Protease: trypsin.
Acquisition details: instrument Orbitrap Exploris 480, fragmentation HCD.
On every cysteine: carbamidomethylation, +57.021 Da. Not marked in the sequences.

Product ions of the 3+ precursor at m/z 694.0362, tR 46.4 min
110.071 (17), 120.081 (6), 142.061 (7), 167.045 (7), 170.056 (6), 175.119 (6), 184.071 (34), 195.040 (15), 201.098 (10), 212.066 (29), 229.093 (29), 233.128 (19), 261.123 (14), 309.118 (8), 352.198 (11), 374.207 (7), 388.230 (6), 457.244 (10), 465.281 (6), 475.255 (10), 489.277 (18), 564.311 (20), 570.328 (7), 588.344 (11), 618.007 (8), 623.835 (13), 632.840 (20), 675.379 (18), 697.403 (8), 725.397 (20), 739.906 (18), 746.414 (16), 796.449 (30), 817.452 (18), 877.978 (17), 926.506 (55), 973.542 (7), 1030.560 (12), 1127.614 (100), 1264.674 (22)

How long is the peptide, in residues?
21 residues in total.

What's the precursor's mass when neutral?
The m/z less the proton mass (1.00728), all multiplied by 3, is 2079.087 Da.

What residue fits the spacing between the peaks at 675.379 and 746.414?
The peaks are 71.035 apart, matching alanine (A) with residue mass 71.037.

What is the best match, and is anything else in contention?
NNPYLTIHPGGVAASVTAAAR, very high, 99%

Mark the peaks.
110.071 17 Imm-H
120.081 6 unassigned
142.061 7 unassigned
167.045 7 unassigned
170.056 6 unassigned
175.119 6 y1
184.071 34 unassigned
195.040 15 unassigned
201.098 10 a2
212.066 29 b2-NH3
229.093 29 b2
233.128 19 int. PY-CO
261.123 14 int. PY
309.118 8 b3-NH3
352.198 11 int. TIH
374.207 7 int. PYL
388.230 6 y4
457.244 10 unassigned
465.281 6 int. LTIH
475.255 10 int. PYLT
489.277 18 y5
564.311 20 y13²⁺
570.328 7 unassigned
588.344 11 y6
618.007 8 y19³⁺
623.835 13 y14-H2O²⁺
632.840 20 y14²⁺
675.379 18 y7
697.403 8 unassigned
725.397 20 int. PYLTIH
739.906 18 y16²⁺
746.414 16 y8
796.449 30 y17²⁺
817.452 18 y9
877.978 17 y18²⁺
926.506 55 y19²⁺
973.542 7 y11
1030.560 12 y12
1127.614 100 y13
1264.674 22 y14